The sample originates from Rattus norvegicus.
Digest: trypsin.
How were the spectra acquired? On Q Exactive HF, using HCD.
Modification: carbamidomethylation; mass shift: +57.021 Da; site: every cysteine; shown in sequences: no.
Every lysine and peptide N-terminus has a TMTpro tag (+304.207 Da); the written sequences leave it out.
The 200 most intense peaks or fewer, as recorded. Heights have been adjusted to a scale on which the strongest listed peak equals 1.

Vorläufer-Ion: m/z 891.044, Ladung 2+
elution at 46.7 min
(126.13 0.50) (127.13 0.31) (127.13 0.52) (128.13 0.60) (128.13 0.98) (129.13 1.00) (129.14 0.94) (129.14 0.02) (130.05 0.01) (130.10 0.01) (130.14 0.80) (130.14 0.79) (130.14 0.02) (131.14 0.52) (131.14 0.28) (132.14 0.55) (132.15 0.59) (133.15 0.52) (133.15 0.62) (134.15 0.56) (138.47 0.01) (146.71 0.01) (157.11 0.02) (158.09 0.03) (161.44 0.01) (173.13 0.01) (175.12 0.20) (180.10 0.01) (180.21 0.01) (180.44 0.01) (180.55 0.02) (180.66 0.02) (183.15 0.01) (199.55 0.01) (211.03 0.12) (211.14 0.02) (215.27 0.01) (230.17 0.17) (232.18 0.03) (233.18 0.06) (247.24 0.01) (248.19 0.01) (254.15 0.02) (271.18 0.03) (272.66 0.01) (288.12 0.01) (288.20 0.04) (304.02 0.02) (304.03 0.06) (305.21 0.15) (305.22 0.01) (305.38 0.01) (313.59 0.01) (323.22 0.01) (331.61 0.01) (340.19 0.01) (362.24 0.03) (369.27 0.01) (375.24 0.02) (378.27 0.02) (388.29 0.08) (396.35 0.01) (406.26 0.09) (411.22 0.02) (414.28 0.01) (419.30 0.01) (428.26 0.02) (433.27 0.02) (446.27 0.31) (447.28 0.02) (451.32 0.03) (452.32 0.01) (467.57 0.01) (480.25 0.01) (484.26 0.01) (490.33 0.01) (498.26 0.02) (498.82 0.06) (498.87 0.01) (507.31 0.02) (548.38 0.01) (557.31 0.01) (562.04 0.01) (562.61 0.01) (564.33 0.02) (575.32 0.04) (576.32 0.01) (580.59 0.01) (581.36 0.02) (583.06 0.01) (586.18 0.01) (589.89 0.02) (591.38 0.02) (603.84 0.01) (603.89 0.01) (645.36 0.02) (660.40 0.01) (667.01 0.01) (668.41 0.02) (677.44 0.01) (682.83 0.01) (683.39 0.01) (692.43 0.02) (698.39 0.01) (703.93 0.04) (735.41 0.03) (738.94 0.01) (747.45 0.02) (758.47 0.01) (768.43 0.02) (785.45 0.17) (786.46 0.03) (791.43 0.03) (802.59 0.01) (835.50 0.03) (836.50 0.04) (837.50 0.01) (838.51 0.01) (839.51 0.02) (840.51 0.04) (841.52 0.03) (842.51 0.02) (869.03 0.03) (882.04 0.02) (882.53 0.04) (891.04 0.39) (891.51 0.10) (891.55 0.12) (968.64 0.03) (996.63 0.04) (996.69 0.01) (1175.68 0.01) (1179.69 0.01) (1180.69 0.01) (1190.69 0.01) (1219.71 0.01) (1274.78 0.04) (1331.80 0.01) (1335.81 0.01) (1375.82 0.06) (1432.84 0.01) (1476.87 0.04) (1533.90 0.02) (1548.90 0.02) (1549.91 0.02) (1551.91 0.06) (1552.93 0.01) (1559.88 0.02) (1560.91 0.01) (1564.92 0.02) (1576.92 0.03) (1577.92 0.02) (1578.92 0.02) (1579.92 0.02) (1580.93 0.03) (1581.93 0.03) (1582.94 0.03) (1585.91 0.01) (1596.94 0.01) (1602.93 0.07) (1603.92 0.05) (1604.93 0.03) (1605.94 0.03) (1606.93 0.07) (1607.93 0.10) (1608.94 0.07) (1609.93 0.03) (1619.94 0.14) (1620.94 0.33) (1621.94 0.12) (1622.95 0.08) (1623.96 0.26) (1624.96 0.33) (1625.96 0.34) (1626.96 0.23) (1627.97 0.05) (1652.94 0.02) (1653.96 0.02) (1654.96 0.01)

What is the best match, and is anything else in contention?
TTGKPIEASIR
Match confidence: almost certain, 99%
Not ruled out: n/a

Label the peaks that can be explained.
126.13 = reporter, 127.13 = reporter, 127.13 = reporter, 128.13 = reporter, 128.13 = reporter, 129.13 = reporter, 129.14 = reporter, 129.14 = reporter, 130.14 = reporter, 130.14 = reporter, 130.14 = reporter, 131.14 = reporter, 131.14 = reporter, 132.14 = reporter, 132.15 = reporter, 133.15 = reporter, 133.15 = reporter, 134.15 = reporter, 157.11 = y1-18, 158.09 = y1-17, 175.12 = y1, 271.18 = y2-17, 288.12 = int. EAS, 288.20 = y2, 305.21 = tag ion, 340.19 = int. PIE, 375.24 = y3, 378.27 = a1, 406.26 = b1, 411.22 = int. PIEA, 428.26 = y4-18, 446.27 = y4, 447.28 = y4 isotope, 498.26 = int. PIEAS, 507.31 = b2, 557.31 = y5-18, 564.33 = b3, 575.32 = y5, 576.32 = y5 isotope, 591.38 = int. TGK, 603.89 = b6^2, 668.41 = b7^2, 703.93 = b8^2, 738.94 = b9-17^2, 747.45 = b9^2, 768.43 = y7-17, 785.45 = y7, 786.46 = y7 isotope, 882.04 = prec-18^2, 882.53 = prec-17^2, 891.04 = prec^2, 891.55 = prec^2 isotope, 968.64 = a4, 996.63 = b4, 1274.78 = y9, 1335.81 = b7, 1375.82 = y10

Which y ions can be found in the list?
y1, y2, y3, y4, y5, y7, y9 and y10.

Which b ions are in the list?
b1, b2, b3, b4, b6, b7, b8 and b9.

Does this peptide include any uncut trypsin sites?
No missed sites.